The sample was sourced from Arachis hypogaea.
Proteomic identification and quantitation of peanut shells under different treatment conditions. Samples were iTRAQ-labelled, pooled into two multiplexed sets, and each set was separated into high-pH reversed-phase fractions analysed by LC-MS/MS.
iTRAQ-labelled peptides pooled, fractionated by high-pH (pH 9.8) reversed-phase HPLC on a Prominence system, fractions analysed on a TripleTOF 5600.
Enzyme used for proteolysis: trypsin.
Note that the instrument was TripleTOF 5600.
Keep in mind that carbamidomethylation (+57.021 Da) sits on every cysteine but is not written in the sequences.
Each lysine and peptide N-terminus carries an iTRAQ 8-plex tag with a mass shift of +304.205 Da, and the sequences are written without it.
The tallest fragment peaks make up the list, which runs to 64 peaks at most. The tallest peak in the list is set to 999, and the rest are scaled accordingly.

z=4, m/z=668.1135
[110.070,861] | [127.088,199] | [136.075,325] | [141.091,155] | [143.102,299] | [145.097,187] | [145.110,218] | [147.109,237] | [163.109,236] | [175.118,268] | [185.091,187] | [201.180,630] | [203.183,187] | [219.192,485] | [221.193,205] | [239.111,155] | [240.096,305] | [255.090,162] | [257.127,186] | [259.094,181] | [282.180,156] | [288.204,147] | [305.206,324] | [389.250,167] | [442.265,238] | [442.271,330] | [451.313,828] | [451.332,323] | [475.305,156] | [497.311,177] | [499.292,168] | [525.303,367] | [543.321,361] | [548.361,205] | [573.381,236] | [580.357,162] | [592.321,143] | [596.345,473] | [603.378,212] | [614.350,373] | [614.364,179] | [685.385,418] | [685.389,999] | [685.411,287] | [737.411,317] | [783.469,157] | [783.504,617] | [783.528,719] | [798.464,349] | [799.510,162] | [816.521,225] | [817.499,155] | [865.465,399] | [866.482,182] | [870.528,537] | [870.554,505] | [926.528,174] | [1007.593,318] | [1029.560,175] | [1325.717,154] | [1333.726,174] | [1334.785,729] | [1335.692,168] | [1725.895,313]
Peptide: HTAAIQQQYDTTHSPLAITLR
ID confidence: confident
Formula: C110[13C]7H189N34[15N]O36 | Calculated monoisotopic mass: 2668.4240 Da | Precursor mass error: +0.3 ppm | Matched intensity: 38% | Cleavages seen: 13 of 20 | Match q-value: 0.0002
Marked peaks:
immonium H: 110.070
immonium Y: 136.075
y(1): 175.118
int. PLA: 282.180
y(2): 288.204
y(3): 389.250
b(1): 442.271
b(2)-H2O: 525.303
b(2): 543.321
y(5): 573.381
b(3)-H2O: 596.345
b(3): 614.350
b(4): 685.389
y(7): 783.504
b(5): 798.464
y(8): 870.528
b(6): 926.528
y(9): 1007.593
y(15)-H2O: 1725.895